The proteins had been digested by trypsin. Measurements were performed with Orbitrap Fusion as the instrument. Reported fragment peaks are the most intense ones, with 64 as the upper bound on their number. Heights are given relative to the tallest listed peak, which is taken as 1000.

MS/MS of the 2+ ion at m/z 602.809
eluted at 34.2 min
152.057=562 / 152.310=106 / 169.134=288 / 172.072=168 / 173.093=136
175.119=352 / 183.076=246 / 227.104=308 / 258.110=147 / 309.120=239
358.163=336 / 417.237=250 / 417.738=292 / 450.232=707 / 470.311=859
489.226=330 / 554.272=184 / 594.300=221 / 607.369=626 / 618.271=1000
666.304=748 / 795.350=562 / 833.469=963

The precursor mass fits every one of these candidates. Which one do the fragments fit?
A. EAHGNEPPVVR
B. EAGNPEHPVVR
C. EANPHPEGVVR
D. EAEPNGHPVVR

Option: B; peptide: EAGNPEHPVVR.

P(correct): 0.99
Peak assignments: a2 = 173.09, y1 = 175.12, b2-H2O = 183.08, b3 = 258.11, y7++ = 417.24, y4 = 470.31, precursor-NH3++ = 594.30, y5 = 607.37, y7 = 833.47
Likely also present: M(+15.99)RGQEPVAQETDSTSR, 3+, precursor 603.28. Ions: y4 = 450.23, b4 = 489.23, b5 = 618.27, y6 = 666.30, y7 = 795.35